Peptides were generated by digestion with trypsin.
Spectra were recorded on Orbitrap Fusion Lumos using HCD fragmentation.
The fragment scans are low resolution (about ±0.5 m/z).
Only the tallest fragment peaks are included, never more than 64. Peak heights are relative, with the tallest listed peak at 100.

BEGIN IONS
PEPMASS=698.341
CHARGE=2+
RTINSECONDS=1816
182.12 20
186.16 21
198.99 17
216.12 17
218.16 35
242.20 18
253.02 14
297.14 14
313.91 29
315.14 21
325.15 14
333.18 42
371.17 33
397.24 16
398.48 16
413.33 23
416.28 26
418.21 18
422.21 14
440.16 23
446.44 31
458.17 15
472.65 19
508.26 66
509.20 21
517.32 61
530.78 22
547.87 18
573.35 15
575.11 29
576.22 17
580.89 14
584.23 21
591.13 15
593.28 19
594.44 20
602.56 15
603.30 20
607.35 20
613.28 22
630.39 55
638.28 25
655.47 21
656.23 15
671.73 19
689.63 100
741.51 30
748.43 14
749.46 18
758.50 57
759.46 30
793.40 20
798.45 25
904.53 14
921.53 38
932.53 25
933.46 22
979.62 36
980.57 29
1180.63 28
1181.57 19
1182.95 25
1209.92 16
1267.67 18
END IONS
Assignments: y2 +AK = 218.16, y3 +D = 333.18, y4 +I = 446.44, y6 +AI = 630.39, y7 +Q = 758.50, y8 +Y = 921.53, y11 +DGS = 1180.63, y12 +S = 1267.67, b2 +QS = 216.12, b6 = 638.28, y8-NH3 = 904.53, b4-NH3 = 371.17, b5-NH3 = 458.17, b9-H2O = 932.53, precursor-H2O 2+ = 689.63, y7 isotope = 759.46, y11 isotope = 1181.57
Top hit: QSDGSYQAIIDAK
Estimated confidence: very strong
Other candidates: none found
Share of listed intensity explained: 36%; Residues whose order the peaks leave open: D3-S5, A8-I9, A12-K13